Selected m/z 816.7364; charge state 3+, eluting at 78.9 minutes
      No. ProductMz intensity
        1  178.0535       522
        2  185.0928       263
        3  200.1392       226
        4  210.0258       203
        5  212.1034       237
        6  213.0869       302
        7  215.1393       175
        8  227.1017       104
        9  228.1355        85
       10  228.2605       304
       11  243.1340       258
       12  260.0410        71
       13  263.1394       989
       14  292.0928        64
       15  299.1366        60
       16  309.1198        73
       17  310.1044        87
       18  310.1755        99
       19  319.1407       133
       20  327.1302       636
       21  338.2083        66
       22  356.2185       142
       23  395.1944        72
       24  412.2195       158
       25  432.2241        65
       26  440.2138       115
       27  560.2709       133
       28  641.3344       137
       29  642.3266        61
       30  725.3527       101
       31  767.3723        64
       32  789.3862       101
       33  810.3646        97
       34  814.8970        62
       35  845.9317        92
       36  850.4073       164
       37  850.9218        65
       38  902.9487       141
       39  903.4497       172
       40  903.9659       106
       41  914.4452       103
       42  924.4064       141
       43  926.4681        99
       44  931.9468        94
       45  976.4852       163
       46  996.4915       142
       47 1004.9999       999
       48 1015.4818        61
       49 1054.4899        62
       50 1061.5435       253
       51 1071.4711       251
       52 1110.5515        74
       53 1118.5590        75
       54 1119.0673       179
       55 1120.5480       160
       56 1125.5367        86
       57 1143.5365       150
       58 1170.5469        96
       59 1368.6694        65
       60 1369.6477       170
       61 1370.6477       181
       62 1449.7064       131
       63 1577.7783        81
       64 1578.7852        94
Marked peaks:
310.1755 → y2
641.3344 → y5
926.4681 → y7
1120.5480 → y8
1449.7064 → y11
725.3527 → y11++
1577.7783 → y12
789.3862 → y12++
845.9317 → y13++
902.9487 → y14++
976.4852 → y15++
1004.9999 → y16++
1061.5435 → y17++
1118.5590 → y18++
213.0869 → b2
327.1302 → b3
440.2138 → b4
996.4915 → y16-NH3++
309.1198 → b3-H2O
310.1044 → b3-NH3
185.0928 → a2
299.1366 → a3
412.2195 → a4
319.1407 → int. GFN
432.2241 → int. NIGF
903.4497 → y14++ isotope
1119.0673 → y18++ isotope
1578.7852 → y12 isotope
Proposed peptide: DPNIGFNIQSEIH(cam)REPYAYK (more likely than not, 70%)

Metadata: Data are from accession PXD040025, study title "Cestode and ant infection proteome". The sample analysed here came from Temnothorax nylanderi. Digested with trypsin. Fragmentation was carried out by HCD, with Q Exactive HF as the instrument.